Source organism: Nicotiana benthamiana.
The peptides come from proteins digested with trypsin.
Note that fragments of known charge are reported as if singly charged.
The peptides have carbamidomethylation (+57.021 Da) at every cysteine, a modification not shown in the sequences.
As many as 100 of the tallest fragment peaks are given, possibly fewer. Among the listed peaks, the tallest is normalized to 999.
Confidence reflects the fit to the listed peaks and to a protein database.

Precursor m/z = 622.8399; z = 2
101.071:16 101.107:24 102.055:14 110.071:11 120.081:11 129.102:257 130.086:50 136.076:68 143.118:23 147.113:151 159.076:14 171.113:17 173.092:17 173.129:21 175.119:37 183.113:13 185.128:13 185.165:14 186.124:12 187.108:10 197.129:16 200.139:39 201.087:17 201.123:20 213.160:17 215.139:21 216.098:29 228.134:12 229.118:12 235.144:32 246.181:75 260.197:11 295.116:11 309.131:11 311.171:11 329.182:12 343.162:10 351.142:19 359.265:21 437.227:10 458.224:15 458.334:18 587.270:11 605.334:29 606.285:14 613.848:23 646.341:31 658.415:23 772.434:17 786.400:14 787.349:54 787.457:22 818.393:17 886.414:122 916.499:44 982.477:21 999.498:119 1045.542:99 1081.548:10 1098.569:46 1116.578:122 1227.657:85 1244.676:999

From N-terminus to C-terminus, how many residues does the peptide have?
It contains 11 residues.

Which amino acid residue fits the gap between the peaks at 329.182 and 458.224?
The gap is 129.042, which matches glutamate (E), residue mass 129.043.

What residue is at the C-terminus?
Lysine, i.e. K.

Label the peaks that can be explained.
101.107: a1, 102.055: immonium E, 129.102: y1-H2O, 130.086: y1-NH3, 147.113: y1, 183.113: b2-NH3, 200.139: b2, 246.181: y2, 311.171: b3-H2O, 329.182: b3, 359.265: y3, 458.224: b4, 458.334: y4, 587.270: b5, 658.415: y6, 787.349: b7, 787.457: y7, 886.414: b8, 916.499: y8, 982.477: b9-NH3, 999.498: b9, 1045.542: y9, 1081.548: b10-NH3, 1098.569: b10, 1116.578: y10, 1244.676: parent

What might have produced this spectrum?
KAEEEAEVLVK, probability 99%

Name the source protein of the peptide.
Uncharacterized protein LOC107824240 (LOC107824240, A0A1S4CZ98, Nicotiana tabacum), residues 72 to 82.